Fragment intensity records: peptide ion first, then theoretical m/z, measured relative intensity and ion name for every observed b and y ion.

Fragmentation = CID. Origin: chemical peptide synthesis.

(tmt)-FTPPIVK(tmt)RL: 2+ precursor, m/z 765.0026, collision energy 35
377.239; 34 b1 / 477.837; 3 y6(2+) / 478.286; 44 b2 / 526.363; 17 y7(2+) / 576.887; 12 y8(2+) / 621.405; 6 b7(2+) / 645.461; 5 y3 / 672.392; 1 b4 /
699.455; 63 b8(2+) / 744.529; 8 y4 / 785.476; 3 b5 / 857.613; 1 y5 / 884.544; 3 b6 / 954.666; 11 y6 / 1051.719; 100 y7 / 1152.767; 35 y8 /
1241.802; 2 b7

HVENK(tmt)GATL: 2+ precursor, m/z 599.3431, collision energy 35
233.150; 2 y2 / 237.135; 44 b2 / 366.177; 5 b3 / 419.243; 26 b5(2+) / 447.753; 11 b6(2+) / 480.220; 5 b4 / 481.279; 3 y7(2+) / 483.272; 60 b7(2+) /
530.814; 11 y8(2+) / 533.796; 83 b8(2+) / 718.466; 8 y5 / 832.509; 26 y6 / 961.552; 100 y7 / 965.537; 2 b7 / 1060.620; 12 y8

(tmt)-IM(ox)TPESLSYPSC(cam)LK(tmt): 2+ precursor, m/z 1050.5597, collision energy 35
376.276; 22 y1 / 817.433; 22 b5 / 833.475; 100 y5 / 996.539; 44 y6 / 1083.571; 33 y7 / 1104.581; 11 b8 / 1267.644; 22 b9 / 1283.687; 22 y9 /
1509.782; 44 y11

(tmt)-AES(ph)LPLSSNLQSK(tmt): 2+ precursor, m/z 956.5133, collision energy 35
301.207; 5 b1 / 376.276; 13 y1 / 430.250; 24 b2 / 463.308; 9 y2 / 591.366; 9 y3 / 597.248; 1 b3 / 601.851; 3 y9(2+) / 704.450; 7 y4 /
710.332; 2 b4 / 818.493; 7 y5 / 905.525; 14 y6 / 920.469; 11 b6 / 992.557; 16 y7 / 1105.641; 3 y8 / 1202.694; 100 y9 / 1208.576; 3 b9 /
1315.778; 34 y10 / 1321.660; 3 b10 / 1449.719; 4 b11 / 1482.777; 5 y11 / 1536.751; 3 b12 / 1611.819; 1 y12

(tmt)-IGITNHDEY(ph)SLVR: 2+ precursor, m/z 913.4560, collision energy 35
343.254; 4 b1 / 400.276; 4 b2 / 433.258; 2 b6(2+) / 474.303; 3 y4 / 490.772; 1 b7(2+) / 513.360; 4 b3 / 614.407; 5 b4 / 657.280; 2 y10(2+) /
676.808; 2 b9(2+) / 713.822; 1 y11(2+) / 717.333; 6 y5 / 720.324; 5 b10(2+) / 728.450; 6 b5 / 742.332; 5 y12(2+) / 776.866; 2 b11(2+) / 826.400; 6 b12(2+) /
846.376; 15 y6 / 865.509; 100 b6 / 961.403; 3 y7 / 980.536; 19 b7 / 1098.462; 6 y8 / 1109.579; 4 b8 / 1212.505; 4 y9 / 1313.552; 6 y10 /
1352.609; 3 b9 / 1483.658; 7 y12 / 1651.793; 6 b12

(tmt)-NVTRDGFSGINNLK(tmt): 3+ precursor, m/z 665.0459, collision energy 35
344.213; 14 b1 / 350.719; 8 b4(2+) / 359.226; 14 y4(2+) / 376.276; 75 y1 / 408.232; 100 b5(2+) / 436.743; 3 b6(2+) / 443.282; 17 b2 / 444.279; 3 y6(2+) /
489.360; 47 y2 / 510.277; 11 b7(2+) / 544.329; 14 b3 / 553.793; 8 b8(2+) / 561.329; 8 y8(2+) / 582.304; 36 b9(2+) / 589.840; 3 y9(2+) / 603.403; 33 y3 /
638.846; 75 b10(2+) / 647.354; 36 y10(2+) / 695.867; 56 b11(2+) / 700.430; 19 b4 / 717.446; 56 y4 / 725.404; 6 y11(2+) / 752.889; 81 b12(2+) / 775.928; 14 y12(2+) /
809.431; 47 b13(2+) / 815.457; 11 b5 / 825.462; 33 y13(2+) / 830.530; 11 y5 / 887.551; 25 y6 / 974.583; 11 y7 / 1019.547; 6 b7 / 1163.601; 6 b9 /
1178.673; 28 y9 / 1276.685; 8 b10

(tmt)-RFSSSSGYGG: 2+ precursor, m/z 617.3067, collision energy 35
296.124; 5 y3 / 353.146; 1 y4 / 386.271; 6 b1 / 397.722; 3 b5(2+) / 440.178; 2 y5 / 441.238; 8 b6(2+) / 469.748; 51 b7(2+) / 527.210; 2 y6 /
533.340; 7 b2 / 551.280; 100 b8(2+) / 579.791; 67 b9(2+) / 701.274; 1 y8 / 707.404; 2 b4 / 794.436; 3 b5 / 848.342; 2 y9 / 881.468; 4 b6 /
938.489; 34 b7 / 1101.553; 5 b8

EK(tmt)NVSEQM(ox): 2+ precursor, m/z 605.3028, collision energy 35
294.112; 18 y2 / 423.154; 12 y3 / 458.750; 12 b6(2+) / 487.308; 18 b2 / 510.186; 29 y4 / 522.780; 100 b7(2+) / 540.781; 18 y7(2+) / 700.419; 35 b4 /
723.298; 12 y6 / 787.451; 24 b5 / 916.494; 47 b6 / 1044.552; 41 b7

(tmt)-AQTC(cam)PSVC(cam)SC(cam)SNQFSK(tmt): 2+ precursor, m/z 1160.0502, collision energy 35
376.276; 10 y1 / 429.266; 18 b2 / 463.308; 17 y2 / 530.314; 22 b3 / 610.376; 20 y3 / 673.805; 3 y9(2+) / 690.344; 52 b4 / 738.435; 13 y4 /
787.397; 5 b5 / 815.382; 8 y12(2+) / 852.478; 15 y5 / 874.429; 23 b6 / 895.397; 3 y13(2+) / 939.510; 23 y6 / 945.921; 20 y14(2+) / 973.497; 35 b7 /
1099.540; 20 y7 / 1133.528; 18 b8 / 1186.572; 30 y8 / 1220.560; 8 b9 / 1346.603; 73 y9 / 1380.591; 10 b10 / 1445.672; 17 y10 / 1467.623; 7 b11 /
1532.703; 8 y11 / 1581.666; 12 b12 / 1629.756; 100 y12 / 1709.724; 15 b13 / 1789.787; 25 y13 / 1856.793; 12 b14 / 1890.835; 18 y14 / 1943.825; 12 b15

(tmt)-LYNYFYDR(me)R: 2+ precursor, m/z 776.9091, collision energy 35
343.254; 8 b1 / 345.236; 27 y2 / 506.318; 6 b2 / 605.786; 2 y8(2+) / 620.361; 10 b3 / 689.853; 47 b8(2+) / 783.424; 7 b4 / 930.492; 10 b5 /
933.458; 2 y6 / 1047.501; 2 y7 / 1093.556; 7 b6 / 1208.583; 100 b7 / 1210.564; 7 y8 / 1378.699; 24 b8